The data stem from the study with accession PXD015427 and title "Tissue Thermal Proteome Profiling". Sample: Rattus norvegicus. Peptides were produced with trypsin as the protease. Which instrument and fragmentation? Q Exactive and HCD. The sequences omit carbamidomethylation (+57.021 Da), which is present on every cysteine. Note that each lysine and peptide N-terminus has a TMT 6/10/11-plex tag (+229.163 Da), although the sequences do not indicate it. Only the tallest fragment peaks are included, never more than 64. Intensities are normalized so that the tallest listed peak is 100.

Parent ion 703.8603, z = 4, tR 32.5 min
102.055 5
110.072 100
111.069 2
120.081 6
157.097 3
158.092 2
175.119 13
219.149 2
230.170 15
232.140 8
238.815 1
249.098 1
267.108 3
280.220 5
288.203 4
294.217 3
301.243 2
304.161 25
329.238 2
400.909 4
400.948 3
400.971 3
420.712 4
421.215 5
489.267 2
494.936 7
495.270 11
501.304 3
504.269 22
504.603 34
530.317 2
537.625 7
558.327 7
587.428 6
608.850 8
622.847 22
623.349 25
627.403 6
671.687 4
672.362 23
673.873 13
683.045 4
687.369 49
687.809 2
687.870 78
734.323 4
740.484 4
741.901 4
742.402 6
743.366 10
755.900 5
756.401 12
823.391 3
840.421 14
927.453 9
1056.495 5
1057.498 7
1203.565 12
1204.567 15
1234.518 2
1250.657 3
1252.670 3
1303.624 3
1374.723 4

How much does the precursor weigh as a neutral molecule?
Result 2811.412 Da; calc: (m/z − 1.00728) × 4.

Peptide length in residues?
Length: 21 residues.

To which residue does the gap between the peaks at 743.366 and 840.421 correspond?
The gap is 97.055, which matches proline (P), residue mass 97.053.

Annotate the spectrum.
102.055,immonium E
110.072,immonium H
120.081,immonium F
158.092,y1-NH3
175.119,y1
230.170,whole tag
249.098,EH-H2O internal
267.108,EH internal
294.217,b1++
304.161,y2
420.712,y7++
501.304,b5++
504.269,b10+++
504.603,b10+++ iso1
558.327,b7++
587.428,b1
622.847,b8++
623.349,b8++ iso1
687.369,b9++
687.870,b9++ iso1
743.366,y6
755.900,b10++
823.391,y7-NH3
840.421,y7
927.453,y8
1056.495,y9
1057.498,y9 iso1
1203.565,y10
1204.567,y10 iso1

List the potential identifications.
{"KPSTEGGEEHVFESPPVQDER": "very high"}

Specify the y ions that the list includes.
y1, y2, y6, y7, y8, y9 and y10.

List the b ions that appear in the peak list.
b1, b5, b7, b8, b9 and b10.

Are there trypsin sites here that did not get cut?
There are none.